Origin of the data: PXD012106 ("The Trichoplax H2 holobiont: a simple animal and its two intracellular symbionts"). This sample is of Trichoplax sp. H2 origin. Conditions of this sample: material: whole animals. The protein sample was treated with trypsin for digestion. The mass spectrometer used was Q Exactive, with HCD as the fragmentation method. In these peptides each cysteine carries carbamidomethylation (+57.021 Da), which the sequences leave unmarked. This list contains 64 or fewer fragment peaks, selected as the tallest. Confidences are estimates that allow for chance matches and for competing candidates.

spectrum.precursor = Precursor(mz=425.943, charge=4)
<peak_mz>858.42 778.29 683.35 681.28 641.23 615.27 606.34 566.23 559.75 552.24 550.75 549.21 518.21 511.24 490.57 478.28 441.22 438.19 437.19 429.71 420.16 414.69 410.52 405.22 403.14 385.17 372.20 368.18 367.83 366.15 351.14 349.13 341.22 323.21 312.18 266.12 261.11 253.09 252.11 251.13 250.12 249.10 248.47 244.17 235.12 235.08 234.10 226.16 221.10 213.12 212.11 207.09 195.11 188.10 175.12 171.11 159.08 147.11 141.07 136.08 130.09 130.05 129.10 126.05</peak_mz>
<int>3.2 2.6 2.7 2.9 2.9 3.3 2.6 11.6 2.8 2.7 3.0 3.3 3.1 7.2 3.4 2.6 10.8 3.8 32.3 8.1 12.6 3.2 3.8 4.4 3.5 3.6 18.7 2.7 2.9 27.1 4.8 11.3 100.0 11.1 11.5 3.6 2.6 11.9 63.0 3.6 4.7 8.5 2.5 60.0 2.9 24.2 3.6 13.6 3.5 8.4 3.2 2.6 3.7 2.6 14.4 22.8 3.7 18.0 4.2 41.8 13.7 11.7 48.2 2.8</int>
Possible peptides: {"NHNAENYDHQHPPK": "99%"}
Calculated monoisotopic mass: 1699.7451 Da | Bond coverage: 12 of 13 | Measured neutral mass: 1699.743 Da
Peak assignments: 147.11 y1, 244.17 y2, 341.22 y3, 171.11 y3++, 478.28 y4, 606.34 y5, 372.20 y6++, 248.47 y6+++, 858.42 y7, 429.71 y7++, 511.24 y8++, 252.11 b2, 366.15 b3, 437.19 b4, 566.23 b5, 129.10 y1-H2O, 130.09 y1-NH3, 226.16 y2-H2O, 323.21 y3-H2O, 559.75 y9-NH3++, 234.10 b2-H2O, 235.08 b2-NH3, 349.13 b3-NH3, 420.16 b4-NH3, 549.21 b5-NH3, 195.11 int PP, 235.12 int HP, 253.09 int DH, 266.12 int HQ, 518.21 int DHQH, 136.08 immonium Y